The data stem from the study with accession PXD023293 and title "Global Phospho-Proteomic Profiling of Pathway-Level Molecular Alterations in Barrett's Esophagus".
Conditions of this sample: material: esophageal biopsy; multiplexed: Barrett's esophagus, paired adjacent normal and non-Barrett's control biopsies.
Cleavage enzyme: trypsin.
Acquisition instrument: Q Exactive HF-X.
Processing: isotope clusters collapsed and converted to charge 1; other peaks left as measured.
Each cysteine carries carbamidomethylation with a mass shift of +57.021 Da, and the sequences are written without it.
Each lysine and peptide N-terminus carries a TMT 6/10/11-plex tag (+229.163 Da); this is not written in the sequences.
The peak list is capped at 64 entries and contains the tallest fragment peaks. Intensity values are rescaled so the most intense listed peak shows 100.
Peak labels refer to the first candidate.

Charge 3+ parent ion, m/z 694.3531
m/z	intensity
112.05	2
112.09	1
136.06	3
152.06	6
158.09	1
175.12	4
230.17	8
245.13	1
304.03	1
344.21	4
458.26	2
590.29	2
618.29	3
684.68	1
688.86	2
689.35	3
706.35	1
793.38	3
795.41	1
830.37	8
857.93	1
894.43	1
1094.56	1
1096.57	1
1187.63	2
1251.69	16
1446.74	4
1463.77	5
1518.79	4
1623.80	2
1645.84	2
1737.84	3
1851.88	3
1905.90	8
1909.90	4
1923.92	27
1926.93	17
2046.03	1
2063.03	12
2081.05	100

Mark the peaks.
175.12 y1 +R, 706.35 y8, 793.38 y9 +S, 894.43 y10 +T, 1251.69 y11 +K, 1463.77 y13 +PD, 1623.80 y14 +C, 1737.84 y15 +N, 344.21 b1 +N, 458.26 b2 +N, 618.29 b3 +C, 830.37 b5 +PD, 1187.63 b6 +K, 1446.74 b9 +TSA, 1645.84 b12 +AAG, 158.09 y1-NH3, 245.13 y2-NH3, 857.93 b13-H2O^2, 590.29 a3, 2081.05 prec, 112.09 immonium R-NH3, 230.17 intact tag

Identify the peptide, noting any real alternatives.
- NNCPDKTSAAAGSSSR 99%

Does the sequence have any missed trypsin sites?
Total missed: 1 (after K6).

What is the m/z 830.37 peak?
m/z 830.37 represents b5, namely the first 5 residues (NNCPD), charge 1+.

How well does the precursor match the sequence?
theoretical_mz=694.3530; error=+0.1 ppm.